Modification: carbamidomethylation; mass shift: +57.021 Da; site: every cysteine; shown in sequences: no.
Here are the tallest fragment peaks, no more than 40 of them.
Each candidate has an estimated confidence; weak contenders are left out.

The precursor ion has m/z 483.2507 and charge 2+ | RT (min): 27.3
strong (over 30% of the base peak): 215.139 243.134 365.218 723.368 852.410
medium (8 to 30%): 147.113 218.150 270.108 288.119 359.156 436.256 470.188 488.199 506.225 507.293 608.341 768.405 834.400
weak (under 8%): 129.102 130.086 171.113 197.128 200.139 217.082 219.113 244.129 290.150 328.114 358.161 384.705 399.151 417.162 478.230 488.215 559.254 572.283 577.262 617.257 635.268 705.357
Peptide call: IEDTAAFAK [99%]
Chemical formula: C43H68N10O15
Calculated monoisotopic mass: 964.4866 Da
Precursor error: +0.3 ppm
Bonds covered: 8 of 8
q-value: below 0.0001
Protein match: Chaperone protein HtpG (htpG, A0AA86AMI3)
Position in protein: 605-613
Marked peaks: {"y(7)": 723.368, "a(2)": 215.139, "y(8)": 852.410, "b(2)": 243.134, "y(3)": 365.218, "y(6)": 608.341, "int. DTAA": 359.156, "y(4)": 436.256, "y(2)": 218.150, "y(5)": 507.293, "y(8)-18": 834.400, "int. DTA": 288.119, "y(1)": 147.113, "int. DTA-18": 270.108, "y(1)-18": 129.102, "int. AAF": 290.150, "y(7)-18": 705.357, "int. TAA": 244.129, "b(3)": 358.161, "y(1)-17": 130.086, "int. DT": 217.082, "int. AF": 219.113, "int. EDTA": 417.162, "y(2)-18": 200.139}

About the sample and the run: Organisms in this study: Sulfurospirillum multivorans and Sulfurospirillum cavolei NBRC 109482. Sample conditions: material: cells; extract: crude extract, short SDS gel cleanup. Enzyme used for proteolysis: trypsin. Measured on Orbitrap Fusion (HCD).